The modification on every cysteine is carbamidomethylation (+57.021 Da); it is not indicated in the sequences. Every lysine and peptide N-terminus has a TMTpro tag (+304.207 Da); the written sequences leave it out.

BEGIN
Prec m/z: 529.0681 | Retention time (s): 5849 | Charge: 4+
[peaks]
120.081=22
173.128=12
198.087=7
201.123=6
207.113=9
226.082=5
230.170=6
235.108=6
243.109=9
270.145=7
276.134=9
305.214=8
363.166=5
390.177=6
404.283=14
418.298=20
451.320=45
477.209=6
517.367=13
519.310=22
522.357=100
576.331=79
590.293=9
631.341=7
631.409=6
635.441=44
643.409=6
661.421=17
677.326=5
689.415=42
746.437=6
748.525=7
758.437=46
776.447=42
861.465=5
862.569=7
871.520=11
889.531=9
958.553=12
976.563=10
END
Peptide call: VDGISISFQNLLAK
Confidence: 0.99
Modified residues: only the fixed ones | Theoretical neutral mass: 2112.2440 Da | Share of listed intensity explained: 85% | Backbone bonds with an ion: 12 of 13 | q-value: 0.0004 | Source protein: AP-3 complex subunit delta-1 (Ap3d1, F7F0K5) | Residues: 1125-1138 | Precursor neutral mass: 2112.243 Da
Peak labels: 120.081 Imm-F, 173.128 internal IS-CO, 201.123 internal IS, 207.113 internal SF-CO, 235.108 internal SF, 243.109 internal QN, 276.134 internal FQ, 305.214 intact tag, 363.166 internal SFQ, 390.177 internal FQN, 404.283 b1, 451.320 y1, 477.209 internal SFQN, 519.310 b2, 522.357 y2, 576.331 b3, 635.441 y3, 661.421 a4, 689.415 b4, 748.525 y4, 758.437 b5-H2O, 776.447 b5, 862.569 y5, 871.520 b6-H2O, 889.531 b6, 958.553 b7-H2O, 976.563 b7

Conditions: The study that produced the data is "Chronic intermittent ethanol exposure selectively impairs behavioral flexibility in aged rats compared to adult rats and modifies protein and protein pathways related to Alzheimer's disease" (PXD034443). Organism of origin: Rattus norvegicus. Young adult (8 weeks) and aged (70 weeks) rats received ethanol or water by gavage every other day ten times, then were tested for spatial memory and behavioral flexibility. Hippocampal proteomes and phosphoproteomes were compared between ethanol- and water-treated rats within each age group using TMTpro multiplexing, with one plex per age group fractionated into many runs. Conditions of this sample: material: hippocampus; time: young adult (8 weeks old at start); tmt mix: ethanol gavage and water gavage rats; fraction: 20. Enzyme used for proteolysis: trypsin. Tandem mass spectra were obtained on Q Exactive HF.